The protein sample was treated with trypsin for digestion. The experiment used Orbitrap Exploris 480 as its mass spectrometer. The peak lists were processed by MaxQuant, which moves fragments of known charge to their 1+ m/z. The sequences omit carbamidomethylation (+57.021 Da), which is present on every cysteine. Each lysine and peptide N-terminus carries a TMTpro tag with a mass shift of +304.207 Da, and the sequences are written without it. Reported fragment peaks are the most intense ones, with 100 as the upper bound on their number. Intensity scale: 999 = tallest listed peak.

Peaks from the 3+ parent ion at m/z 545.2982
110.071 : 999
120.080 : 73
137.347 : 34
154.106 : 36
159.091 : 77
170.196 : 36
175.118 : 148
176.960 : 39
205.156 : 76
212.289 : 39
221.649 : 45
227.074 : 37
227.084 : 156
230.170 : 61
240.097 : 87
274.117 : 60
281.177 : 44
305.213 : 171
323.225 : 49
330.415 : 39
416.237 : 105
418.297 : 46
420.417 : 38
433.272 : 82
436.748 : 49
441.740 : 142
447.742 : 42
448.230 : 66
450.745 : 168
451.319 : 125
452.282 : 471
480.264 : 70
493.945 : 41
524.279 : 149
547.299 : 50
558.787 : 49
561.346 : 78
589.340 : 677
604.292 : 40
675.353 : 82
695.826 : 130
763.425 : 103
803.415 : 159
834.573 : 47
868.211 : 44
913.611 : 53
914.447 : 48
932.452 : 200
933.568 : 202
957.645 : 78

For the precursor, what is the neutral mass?
It comes to 1632.873 Da, via (m/z − 1.00728) × 3.

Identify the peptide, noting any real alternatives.
FHLEQQVSWR (0.99)

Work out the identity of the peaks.
110.071 = immonium H, 120.080 = immonium F, 159.091 = immonium W, 175.118 = y1, 274.117 = internal-SW, 305.213 = tag ion, 416.237 = b4(2+), 448.230 = y3, 452.282 = b1, 480.264 = b5(2+), 547.299 = y4, 561.346 = a2, 589.340 = b2, 675.353 = y5, 803.415 = y6, 914.447 = y7-H2O, 932.452 = y7

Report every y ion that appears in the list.
y1, y3, y4, y5, y6 and y7.

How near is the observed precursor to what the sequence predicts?
The calculated value is m/z 545.2972, and the resulting error is +1.9 ppm.

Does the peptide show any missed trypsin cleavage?
No site was missed.